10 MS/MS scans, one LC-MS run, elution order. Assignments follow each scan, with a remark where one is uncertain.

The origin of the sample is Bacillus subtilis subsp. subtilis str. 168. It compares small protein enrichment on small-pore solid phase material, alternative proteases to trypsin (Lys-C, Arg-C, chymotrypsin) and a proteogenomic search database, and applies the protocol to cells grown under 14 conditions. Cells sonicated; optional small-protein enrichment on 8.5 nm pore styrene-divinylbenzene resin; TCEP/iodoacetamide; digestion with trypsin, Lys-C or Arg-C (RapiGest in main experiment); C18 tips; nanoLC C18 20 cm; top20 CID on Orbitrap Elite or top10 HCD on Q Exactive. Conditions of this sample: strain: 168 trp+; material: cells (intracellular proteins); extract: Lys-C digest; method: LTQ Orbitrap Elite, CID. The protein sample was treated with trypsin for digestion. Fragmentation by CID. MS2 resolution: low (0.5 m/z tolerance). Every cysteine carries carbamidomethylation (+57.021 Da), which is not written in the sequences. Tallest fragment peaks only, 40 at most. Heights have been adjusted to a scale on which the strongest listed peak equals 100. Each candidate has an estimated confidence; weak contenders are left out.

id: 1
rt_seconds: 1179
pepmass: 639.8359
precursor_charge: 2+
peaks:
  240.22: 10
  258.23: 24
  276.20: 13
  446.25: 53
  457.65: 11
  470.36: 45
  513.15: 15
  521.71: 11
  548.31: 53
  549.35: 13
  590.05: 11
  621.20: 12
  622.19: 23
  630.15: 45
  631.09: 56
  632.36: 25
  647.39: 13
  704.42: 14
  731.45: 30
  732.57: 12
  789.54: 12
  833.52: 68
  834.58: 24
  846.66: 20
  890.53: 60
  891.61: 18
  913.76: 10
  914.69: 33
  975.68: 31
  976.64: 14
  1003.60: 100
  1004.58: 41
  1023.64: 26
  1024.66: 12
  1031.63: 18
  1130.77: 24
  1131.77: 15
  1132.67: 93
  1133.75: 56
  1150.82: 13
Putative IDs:
1) VRYEVGEGIEK (prob. 0.99)
Chemical formula: C56H91N15O19 | Cleavages seen: 8 of 10 | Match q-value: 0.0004 | Peptide ends: one end was not made by the enzyme | Order not fixed by the main ion series: V1-R2, Y3-E4
Ions assigned: 258.23 y2-18 | 276.20 y2 | 446.25 y4 | 548.31 b4 | 549.35 b4 M+1 | 631.09 precursor-18^2 | 632.36 y6 | 647.39 b5 | 704.42 b6 | 731.45 y7 | 732.57 y7 M+1 | 833.52 b7 | 834.58 b7 M+1 | 890.53 b8 | 891.61 b8 M+1 | 1003.60 b9 | 1004.58 b9 M+1 | 1023.64 y9 | 1024.66 y9 M+1 | 1132.67 b10 | 1133.75 b10 M+1

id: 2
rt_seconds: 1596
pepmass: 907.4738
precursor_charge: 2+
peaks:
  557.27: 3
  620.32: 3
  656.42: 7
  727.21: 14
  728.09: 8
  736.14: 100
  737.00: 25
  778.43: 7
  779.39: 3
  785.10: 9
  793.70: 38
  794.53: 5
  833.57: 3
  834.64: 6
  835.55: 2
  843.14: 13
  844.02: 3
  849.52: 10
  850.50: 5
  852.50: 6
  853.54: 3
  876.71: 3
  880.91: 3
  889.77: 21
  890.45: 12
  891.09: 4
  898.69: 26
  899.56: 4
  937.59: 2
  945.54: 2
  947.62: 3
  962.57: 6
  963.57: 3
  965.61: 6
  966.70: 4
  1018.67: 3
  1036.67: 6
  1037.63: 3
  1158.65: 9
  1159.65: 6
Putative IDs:
1) EVN(+0.98)GRVPVIAGTGSNNTK (prob. 0.90)
Chemical formula: C75H128N24O28 | Cleavages seen: 9 of 17 | Order not fixed by the main ion series: G4-R5, P7-V8, G11-T12, G13-K18
Ions assigned: 557.27 b5 | 620.32 y6 | 656.42 b6 | 727.21 y15-18^2 or b15^2 | 736.14 y15^2 | 778.43 y8 | 779.39 y8 M+1 | 793.70 y16^2 | 843.14 y17^2 | 849.52 y9 | 850.50 y9 M+1 | 852.50 b8 | 853.54 b8 M+1 | 898.69 precursor-18^2 | 937.59 a9 | 945.54 y10-17 | 947.62 b9-18 | 962.57 y10 | 963.57 y10 M+1 | 965.61 b9 | 966.70 b9 M+1 | 1018.67 b10-18 | 1036.67 b10 | 1037.63 b10 M+1 | 1158.65 y12 | 1159.65 y12 M+1

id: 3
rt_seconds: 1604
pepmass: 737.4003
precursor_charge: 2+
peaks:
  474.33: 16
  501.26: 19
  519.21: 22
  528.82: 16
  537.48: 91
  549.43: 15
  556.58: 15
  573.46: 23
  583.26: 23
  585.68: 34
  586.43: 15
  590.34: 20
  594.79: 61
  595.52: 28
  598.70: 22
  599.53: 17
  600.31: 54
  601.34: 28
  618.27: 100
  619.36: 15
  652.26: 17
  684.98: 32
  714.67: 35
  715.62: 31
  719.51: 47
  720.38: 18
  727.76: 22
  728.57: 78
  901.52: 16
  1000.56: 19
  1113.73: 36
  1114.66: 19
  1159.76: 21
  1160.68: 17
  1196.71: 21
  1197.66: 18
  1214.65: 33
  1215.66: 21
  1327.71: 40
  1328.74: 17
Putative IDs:
1) VADN(+0.98)SGAREVLTIK (prob. 0.95)
Chemical formula: C62H108N18O23 | Cleavages seen: 7 of 13 | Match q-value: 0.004 | Order not fixed by the main ion series: V1-D3, S5-E9
Ions assigned: 474.33 y4 | 537.48 y10^2 | 573.46 y5 | 594.79 y11^2 | 728.57 precursor-18^2 | 901.52 b9 | 1000.56 b10 | 1113.73 b11 | 1114.66 b11 M+1 | 1196.71 b12-18 | 1214.65 b12 | 1215.66 b12 M+1 | 1327.71 b13 | 1328.74 b13 M+1

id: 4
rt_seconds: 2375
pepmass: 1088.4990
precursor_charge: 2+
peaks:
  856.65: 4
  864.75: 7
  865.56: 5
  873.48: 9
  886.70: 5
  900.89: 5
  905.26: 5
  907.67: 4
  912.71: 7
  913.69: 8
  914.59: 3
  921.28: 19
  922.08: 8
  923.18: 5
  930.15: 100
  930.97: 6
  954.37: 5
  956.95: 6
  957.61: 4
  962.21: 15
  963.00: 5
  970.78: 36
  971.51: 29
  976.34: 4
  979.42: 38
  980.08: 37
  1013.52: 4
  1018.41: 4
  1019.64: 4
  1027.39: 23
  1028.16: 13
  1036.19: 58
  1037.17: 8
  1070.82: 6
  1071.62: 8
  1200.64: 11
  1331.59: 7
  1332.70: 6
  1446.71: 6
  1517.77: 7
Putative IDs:
1) SAIANAEHNYEMDANNLVIS (prob. 0.90)
Chemical formula: C91H142N26O34S | Cleavages seen: 8 of 19 | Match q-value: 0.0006 | Peptide ends: one end was not made by the enzyme | Order not fixed by the main ion series: S1-Y10, I19-S20
Ions assigned: 873.48 b16^2 | 930.15 b17^2 | 979.42 b18^2 | 1036.19 b19^2 or y19-18^2 | 1071.62 b10 | 1200.64 b11 | 1331.59 b12 | 1332.70 b12 M+1 | 1446.71 b13 | 1517.77 b14

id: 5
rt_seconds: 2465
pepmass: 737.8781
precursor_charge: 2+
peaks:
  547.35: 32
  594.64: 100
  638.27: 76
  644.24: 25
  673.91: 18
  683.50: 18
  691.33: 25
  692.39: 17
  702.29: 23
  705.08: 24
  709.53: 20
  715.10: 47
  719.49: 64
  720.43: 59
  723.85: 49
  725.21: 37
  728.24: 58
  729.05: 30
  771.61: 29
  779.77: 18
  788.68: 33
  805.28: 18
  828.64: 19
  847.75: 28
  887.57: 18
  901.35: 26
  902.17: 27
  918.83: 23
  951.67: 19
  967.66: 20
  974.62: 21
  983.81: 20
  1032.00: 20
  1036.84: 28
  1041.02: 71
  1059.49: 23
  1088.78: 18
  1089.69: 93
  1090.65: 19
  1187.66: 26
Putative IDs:
1) GAAWN(+0.98)SVQIAESLK (prob. 0.98)
Chemical formula: C65H103N17O22 | Cleavages seen: 8 of 13 | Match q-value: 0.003 | Order not fixed by the main ion series: Q8-I9, A10-K14
Ions assigned: 547.35 y5 | 638.27 y11^2 | 673.91 y12^2 | 709.53 y13^2 | 788.68 y7 | 887.57 y8 | 974.62 y9 | 1089.69 y10 | 1090.65 y10 M+1

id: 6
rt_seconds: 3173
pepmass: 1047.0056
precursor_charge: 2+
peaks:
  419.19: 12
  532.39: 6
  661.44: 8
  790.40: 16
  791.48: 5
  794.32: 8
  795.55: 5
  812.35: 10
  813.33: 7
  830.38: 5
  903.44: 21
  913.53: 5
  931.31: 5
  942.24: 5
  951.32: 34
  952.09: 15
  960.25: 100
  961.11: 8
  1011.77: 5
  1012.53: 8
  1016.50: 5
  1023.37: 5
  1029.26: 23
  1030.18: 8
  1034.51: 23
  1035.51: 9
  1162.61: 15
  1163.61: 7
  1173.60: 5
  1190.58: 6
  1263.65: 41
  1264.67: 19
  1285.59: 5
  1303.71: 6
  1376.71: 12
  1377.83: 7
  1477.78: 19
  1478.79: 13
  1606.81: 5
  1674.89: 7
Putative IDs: no confident match

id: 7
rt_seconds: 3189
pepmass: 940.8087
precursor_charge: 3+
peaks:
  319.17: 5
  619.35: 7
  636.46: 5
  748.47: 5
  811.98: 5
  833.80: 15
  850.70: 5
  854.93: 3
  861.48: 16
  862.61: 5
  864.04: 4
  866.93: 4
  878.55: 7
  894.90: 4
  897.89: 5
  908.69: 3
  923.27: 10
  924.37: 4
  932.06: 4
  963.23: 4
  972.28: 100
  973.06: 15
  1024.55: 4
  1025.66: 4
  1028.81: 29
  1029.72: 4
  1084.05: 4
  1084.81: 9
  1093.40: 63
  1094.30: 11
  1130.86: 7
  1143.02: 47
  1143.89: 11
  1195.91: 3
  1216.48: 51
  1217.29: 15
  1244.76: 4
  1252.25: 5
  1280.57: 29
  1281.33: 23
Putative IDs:
1) NFGAFVELPGGSTGLVHISEVADNYVK (prob. 0.90)
Chemical formula: C128H194N32O40 | Cleavages seen: 10 of 26 | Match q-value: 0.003 | Peptide ends: one end was not made by the enzyme | Order not fixed by the main ion series: N1-F2, G11-I18, S19-K27
Ions assigned: 319.17 b3 | 619.35 b6-17 | 636.46 b6 | 748.47 b7-17 | 833.80 b17-18^2 | 861.48 b8-17 | 862.61 b8-17 M+1 | 878.55 b8 | 894.90 y17^2 | 923.27 y18^2 | 963.23 y19-18^2 | 972.28 y19^2 | 1024.55 y9 | 1028.81 y20^2 | 1093.40 y21^2 | 1143.02 y22^2 | 1216.48 y23^2 | 1280.57 y25^2

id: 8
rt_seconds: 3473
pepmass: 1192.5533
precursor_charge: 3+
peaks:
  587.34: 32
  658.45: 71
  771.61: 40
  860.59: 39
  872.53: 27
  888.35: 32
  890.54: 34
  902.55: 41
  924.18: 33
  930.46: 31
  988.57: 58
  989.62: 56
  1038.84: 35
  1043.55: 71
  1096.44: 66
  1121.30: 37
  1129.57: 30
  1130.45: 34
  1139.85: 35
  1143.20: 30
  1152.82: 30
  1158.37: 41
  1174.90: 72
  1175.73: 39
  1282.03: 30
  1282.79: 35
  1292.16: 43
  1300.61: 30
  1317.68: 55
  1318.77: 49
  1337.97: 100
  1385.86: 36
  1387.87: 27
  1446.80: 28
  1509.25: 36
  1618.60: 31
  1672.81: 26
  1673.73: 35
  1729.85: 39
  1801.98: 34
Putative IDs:
1) MSDLLQDVNQQLDQTAN(+0.98)TLESTDQDIANQIRG (prob. 0.60)
2) MSDLLQDVNQQLDQTANTLESTDQ(+0.98)DIANQIRG (prob. 0.10)
3) MSDLLQDVNQQLDQ(+0.98)TANTLESTDQDIANQIRG (prob. 0.10)
These differ only in where the modification sits.
Ions assigned for the first candidate: 587.34 y5 | 658.45 y6 | 771.61 y7 | 888.35 y16^2 | 902.55 b8 | 924.18 y17^2 | 1038.84 y19^2 | 1096.44 y20^2 | 1121.30 b20-18^2 | 1129.57 y10 | 1130.45 b20^2 | 1152.82 y21^2 | 1282.03 b23^2 | 1300.61 y12-17 | 1317.68 y12 | 1318.77 y12 M+1 | 1337.97 y24^2 | 1385.86 b12 | 1446.80 y13 | 1672.81 b30^2 | 1729.85 b15

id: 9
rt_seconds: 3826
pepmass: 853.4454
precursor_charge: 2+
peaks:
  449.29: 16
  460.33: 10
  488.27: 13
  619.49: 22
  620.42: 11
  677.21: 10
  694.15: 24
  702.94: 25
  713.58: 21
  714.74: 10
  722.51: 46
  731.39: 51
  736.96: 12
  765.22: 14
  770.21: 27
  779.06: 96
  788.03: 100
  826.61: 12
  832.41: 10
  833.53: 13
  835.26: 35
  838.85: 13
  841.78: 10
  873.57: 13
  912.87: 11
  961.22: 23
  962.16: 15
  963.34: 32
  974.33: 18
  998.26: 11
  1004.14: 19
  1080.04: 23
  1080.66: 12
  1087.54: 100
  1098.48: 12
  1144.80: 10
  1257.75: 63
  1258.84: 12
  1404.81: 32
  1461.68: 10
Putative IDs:
1) DRAEASNETIGLFGLL (prob. 0.99)
Chemical formula: C74H120N20O26 | Cleavages seen: 8 of 15 | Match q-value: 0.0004 | Peptide ends: one end was not made by the enzyme | Order not fixed by the main ion series: D1-E8
Ions assigned: 449.29 y4 | 619.49 y6 | 620.42 y6 M+1 | 702.94 b13^2 | 731.39 b14^2 | 788.03 b15^2 | 833.53 y8 | 873.57 b8 | 974.33 b9 | 1087.54 b10 | 1144.80 b11 | 1257.75 b12 | 1258.84 b12 M+1 | 1404.81 b13 | 1461.68 b14

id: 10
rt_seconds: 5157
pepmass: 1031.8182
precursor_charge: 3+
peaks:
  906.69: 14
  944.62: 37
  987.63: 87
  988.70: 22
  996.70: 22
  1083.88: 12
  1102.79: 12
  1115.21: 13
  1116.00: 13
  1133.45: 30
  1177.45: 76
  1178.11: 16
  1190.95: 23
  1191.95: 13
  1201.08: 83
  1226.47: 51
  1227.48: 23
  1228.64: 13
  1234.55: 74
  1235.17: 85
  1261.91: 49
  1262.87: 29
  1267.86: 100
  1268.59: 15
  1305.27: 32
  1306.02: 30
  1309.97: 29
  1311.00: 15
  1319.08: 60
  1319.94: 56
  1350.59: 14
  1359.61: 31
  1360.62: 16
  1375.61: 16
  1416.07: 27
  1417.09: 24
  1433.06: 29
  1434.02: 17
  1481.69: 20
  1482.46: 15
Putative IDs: no confident match